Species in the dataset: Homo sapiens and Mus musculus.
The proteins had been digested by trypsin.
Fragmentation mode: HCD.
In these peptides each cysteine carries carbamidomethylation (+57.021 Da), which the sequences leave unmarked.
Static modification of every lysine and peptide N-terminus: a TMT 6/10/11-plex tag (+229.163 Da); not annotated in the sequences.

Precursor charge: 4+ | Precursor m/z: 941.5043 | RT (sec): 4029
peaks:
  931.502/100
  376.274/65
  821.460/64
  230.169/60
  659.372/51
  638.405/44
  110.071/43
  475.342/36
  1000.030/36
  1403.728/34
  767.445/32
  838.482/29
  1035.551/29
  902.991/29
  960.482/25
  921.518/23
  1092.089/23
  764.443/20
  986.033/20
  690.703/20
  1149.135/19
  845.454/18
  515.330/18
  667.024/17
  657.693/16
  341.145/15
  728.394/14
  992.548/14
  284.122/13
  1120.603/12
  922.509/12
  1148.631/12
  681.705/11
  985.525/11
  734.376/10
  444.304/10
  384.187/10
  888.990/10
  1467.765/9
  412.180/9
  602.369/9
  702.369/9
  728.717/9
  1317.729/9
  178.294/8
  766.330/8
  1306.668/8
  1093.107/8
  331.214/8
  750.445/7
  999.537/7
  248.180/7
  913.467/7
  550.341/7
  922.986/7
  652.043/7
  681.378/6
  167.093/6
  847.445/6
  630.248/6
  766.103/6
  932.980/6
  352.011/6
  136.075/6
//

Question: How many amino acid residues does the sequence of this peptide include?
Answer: The peptide has 29 residues.

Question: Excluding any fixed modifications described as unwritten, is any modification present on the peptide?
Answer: Yes: oxidation on M24.

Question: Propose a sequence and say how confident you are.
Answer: TLASQDDKPLNYGHALLPGEGAAM[+15.9949]AEYVK (firm)

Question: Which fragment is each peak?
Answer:
| m/z | ion |
|---|---|
| 931.502 | b13++ |
| 376.274 | y1 |
| 821.460 | b11++ |
| 230.169 | tag ion |
| 659.372 | b8++ |
| 638.405 | y3 |
| 110.071 | imm. H |
| 475.342 | y2 |
| 1000.030 | b14++ |
| 1403.728 | y12-CH4SO |
| 767.445 | y4 |
| 838.482 | y5 |
| 1035.551 | b15++ |
| 902.991 | b12++ |
| 960.482 | b7 |
| 921.518 | y6-CH4SO |
| 1092.089 | b16++ |
| 764.443 | b10++ |
| 690.703 | b15+++ |
| 1149.135 | b17++ iso1 |
| 845.454 | b6 |
| 515.330 | b3 |
| 667.024 | b14+++ |
| 341.145 | internal-PGEG |
| 728.394 | b16+++ |
| 284.122 | internal-PGE |
| 922.509 | b13-H2O++ |
| 1148.631 | b17++ |
| 985.525 | y6 |
| 734.376 | y12++ |
| 444.304 | b2 |
| 412.180 | internal-PGEGA |
| 602.369 | b4 |
| 702.369 | y12-CH4SO++ |
| 1317.729 | b8 |
| 331.214 | b1 |
| 922.986 | b13-NH3++ |
| 847.445 | y14++ |
| 136.075 | imm. Y |